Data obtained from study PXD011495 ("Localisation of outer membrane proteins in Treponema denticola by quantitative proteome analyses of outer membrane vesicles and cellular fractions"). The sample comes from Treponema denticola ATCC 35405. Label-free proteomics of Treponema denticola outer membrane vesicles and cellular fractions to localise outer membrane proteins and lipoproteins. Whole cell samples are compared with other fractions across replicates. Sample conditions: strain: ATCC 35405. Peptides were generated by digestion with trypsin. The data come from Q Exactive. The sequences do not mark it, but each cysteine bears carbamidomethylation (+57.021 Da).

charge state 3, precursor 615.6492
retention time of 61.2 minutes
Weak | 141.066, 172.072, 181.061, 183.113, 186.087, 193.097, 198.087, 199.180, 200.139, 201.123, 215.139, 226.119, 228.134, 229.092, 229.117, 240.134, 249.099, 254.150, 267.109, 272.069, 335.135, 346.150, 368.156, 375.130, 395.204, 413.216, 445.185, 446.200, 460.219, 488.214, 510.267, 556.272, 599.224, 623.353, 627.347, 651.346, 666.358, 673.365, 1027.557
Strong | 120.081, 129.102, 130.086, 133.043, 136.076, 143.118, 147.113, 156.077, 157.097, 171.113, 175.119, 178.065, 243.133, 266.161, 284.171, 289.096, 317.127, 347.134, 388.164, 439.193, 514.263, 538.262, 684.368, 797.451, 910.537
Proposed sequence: GVCQVGNGYLIGITEHK
Reliability: high
Could also be: none
Modifications: only the fixed ones; Elemental formula: C80H129N23O25S; Monoisotopic mass: 1843.9251 Da; Precursor mass error: +0.4 ppm; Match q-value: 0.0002; Protein: Nucleotidyl transferase domain-containing protein (TDE_0603, Q73Q41); Residues: 168-184; Residues the ladder does not order: G1-V2, G6-Y9
Fragment assignments:
  147.113 y1
  284.171 y2
  413.216 y3
  514.263 y4
  627.347 y5
  684.368 y6
  797.451 y7
  910.537 y8
  651.346 y12++
  157.097 b2
  317.127 b3
  445.185 b4
  130.086 y1-NH3
  266.161 y2-H2O
  395.204 y3-H2O
  666.358 y6-H2O
  129.102 a2
  143.118 IG-CO internal
  171.113 IG internal
  172.072 GN internal
  200.139 QV-CO internal
  215.139 IT internal
  228.134 QV internal
  229.092 GNG internal
  249.099 EH-H2O internal
  267.109 EH internal
  289.096 CQ internal
  335.135 NGY internal
  368.156 TEH internal
  388.164 VCQ internal
  133.043 imm(C(cam))
  136.076 imm(Y)